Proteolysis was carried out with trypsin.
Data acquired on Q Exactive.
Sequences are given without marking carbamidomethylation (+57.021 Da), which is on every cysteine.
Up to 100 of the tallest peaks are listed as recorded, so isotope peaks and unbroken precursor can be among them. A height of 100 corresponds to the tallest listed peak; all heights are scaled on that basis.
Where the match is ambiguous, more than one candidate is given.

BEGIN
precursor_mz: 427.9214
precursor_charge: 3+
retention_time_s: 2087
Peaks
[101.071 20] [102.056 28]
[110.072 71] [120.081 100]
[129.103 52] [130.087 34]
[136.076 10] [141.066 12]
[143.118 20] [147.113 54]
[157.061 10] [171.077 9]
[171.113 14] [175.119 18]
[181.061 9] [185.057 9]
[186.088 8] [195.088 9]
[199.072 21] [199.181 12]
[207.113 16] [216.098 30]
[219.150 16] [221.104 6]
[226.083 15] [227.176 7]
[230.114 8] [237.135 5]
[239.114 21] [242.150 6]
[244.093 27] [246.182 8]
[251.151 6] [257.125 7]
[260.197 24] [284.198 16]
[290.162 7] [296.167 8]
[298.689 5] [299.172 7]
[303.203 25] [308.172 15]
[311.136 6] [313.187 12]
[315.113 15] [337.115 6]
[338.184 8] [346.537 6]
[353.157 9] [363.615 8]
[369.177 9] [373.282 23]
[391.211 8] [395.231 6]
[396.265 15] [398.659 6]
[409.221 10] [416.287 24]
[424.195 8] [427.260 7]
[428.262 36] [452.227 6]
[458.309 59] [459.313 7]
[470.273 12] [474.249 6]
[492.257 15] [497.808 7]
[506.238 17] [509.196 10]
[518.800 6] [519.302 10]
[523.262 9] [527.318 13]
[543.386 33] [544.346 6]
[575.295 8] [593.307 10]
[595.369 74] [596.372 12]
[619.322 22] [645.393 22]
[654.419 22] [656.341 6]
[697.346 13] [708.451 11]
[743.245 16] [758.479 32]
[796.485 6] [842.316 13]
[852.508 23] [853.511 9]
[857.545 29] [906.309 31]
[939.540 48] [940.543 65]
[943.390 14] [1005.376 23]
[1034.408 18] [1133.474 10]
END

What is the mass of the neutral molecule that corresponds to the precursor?
Applying (m/z − 1.00728) × 3 yields 1280.742 Da.

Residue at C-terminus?
It is lysine (K).

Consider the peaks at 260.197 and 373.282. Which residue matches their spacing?
The gap equals 113.085 and corresponds to leucine or isoleucine (L/I), which has a residue mass of 113.084.

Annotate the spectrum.
y1 = 147.11, y2 = 260.20, y3 = 373.28, y5 = 543.39, b2 = 171.11, b3 = 308.17, b4 = 409.22, y1-H2O = 129.10, y1-NH3 = 130.09, y6-NH3 = 654.42, b3-H2O = 290.16, b4-H2O = 391.21, b5-H2O = 492.26, b6-H2O = 593.31, a2 = 143.12, internal GIL = 284.20, internal QGI = 299.17, immonium Q = 101.07, immonium H = 110.07

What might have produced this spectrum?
{"GIHTTTQGILLK": "very high"}
Likely also present: NEPSGSLHGILR, 3+, precursor 427.23. Ions: y1 = 175.12, b2 = 244.09, y4 = 458.31, y5 = 595.37, y6 = 708.45, y8 = 852.51, y9 = 939.54